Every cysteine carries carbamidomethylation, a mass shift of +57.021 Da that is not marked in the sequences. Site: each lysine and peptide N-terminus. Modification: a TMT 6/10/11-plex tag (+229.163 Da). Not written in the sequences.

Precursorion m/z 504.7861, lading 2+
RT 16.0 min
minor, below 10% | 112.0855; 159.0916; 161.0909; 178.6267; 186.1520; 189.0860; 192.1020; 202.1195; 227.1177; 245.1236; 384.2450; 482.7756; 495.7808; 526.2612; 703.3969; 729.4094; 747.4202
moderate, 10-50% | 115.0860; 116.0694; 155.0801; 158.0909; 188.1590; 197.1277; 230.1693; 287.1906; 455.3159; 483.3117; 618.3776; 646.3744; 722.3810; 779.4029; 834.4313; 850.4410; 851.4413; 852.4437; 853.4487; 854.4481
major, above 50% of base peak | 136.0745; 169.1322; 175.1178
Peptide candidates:
#1 GPVYTSR | high, 99%
Calculated mass: 1007.5603 Da
Error: -2.6 ppm
Explained intensity: 63%
Observed mass: 1007.558 Da
Assigned peaks: 112.0855: imm. R-NH3, 136.0745: imm. Y, 158.0909: y1-NH3, 161.0909: int TS-CO, 169.1322: int PV-CO, 175.1178: y1, 189.0860: int TS, 197.1277: int PV, 230.1693: tag ion, 245.1236: y2-NH3, 287.1906: b1, 384.2450: b2, 455.3159: a3, 483.3117: b3, 495.7808: precursor-H2O++, 526.2612: y4, 618.3776: a4, 646.3744: b4, 722.3810: y6, 729.4094: b5-H2O, 747.4202: b5

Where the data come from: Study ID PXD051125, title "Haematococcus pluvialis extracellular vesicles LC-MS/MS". The sample: organism: Haematococcus pluvialis; material: extracellular vesicles from culture medium; treatment: high light (350 µmol/m2/s) and sodium acetate (45 mM) stress; extract: exosome protein extraction kit, tryptic peptides; method: TMT labelling, HPLC fractionation, LC-MS/MS. The proteins were cleaved with trypsin.